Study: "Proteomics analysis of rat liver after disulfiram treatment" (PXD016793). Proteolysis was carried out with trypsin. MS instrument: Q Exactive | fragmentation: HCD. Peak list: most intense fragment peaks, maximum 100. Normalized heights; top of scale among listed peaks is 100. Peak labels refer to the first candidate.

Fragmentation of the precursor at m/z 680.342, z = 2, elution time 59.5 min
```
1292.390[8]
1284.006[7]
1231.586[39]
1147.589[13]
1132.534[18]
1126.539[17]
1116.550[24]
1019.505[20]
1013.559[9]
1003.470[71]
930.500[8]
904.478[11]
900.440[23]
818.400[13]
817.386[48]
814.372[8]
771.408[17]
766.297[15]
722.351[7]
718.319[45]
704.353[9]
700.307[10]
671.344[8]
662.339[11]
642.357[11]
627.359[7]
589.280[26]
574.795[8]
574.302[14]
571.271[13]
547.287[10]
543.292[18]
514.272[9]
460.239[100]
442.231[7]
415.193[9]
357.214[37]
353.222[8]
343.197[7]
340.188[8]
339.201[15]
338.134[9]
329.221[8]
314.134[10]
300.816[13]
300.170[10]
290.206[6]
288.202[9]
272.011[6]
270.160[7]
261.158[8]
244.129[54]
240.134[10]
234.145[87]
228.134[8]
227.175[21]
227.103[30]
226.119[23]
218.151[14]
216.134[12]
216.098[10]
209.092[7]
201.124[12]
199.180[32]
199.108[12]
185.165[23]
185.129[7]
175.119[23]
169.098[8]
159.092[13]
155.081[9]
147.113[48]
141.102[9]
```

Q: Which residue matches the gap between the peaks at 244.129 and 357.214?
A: With a residue mass of 113.084, leucine or isoleucine (L/I) matches the gap of 113.085.

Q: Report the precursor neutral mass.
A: The calculation (m/z − 1.00728) × 2 returns 1358.669 Da.

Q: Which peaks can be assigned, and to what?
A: 147.113 [y1]; 159.092 [immonium W]; 216.134 [a2]; 226.119 [b2-H2O]; 227.103 [b2-NH3]; 234.145 [y2]; 244.129 [b2]; 300.170 [internal-IW]; 314.134 [internal-PES]; 329.221 [a3]; 339.201 [b3-H2O]; 340.188 [b3-NH3]; 357.214 [b3]; 415.193 [internal-DIW]; 442.231 [y4-H2O]; 460.239 [y4]; 543.292 [b4]; 571.271 [y5-H2O]; 589.280 [y5]; 642.357 [b5]; 671.344 [p-H2O 2+]; 700.307 [y6-H2O]; 718.319 [y6]; 771.408 [b6]; 817.386 [y7]; 900.440 [b7]; 1003.470 [y8]; 1116.550 [y9]; 1126.539 [b9]; 1231.586 [y10]

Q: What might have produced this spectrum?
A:
1) KDIWVEEPESK (prob. 0.99)

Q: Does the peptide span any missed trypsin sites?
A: Missed after K1; count 1.

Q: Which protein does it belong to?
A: Amine oxidase [flavin-containing] A (Maoa, P21396), residues 469 to 479.

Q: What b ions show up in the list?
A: b2, b3, b4, b5, b6, b7 and b9.

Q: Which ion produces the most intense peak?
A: The annotation at m/z 460.239 is y4, which stands for the last 4 residues (PESK), charge 1+.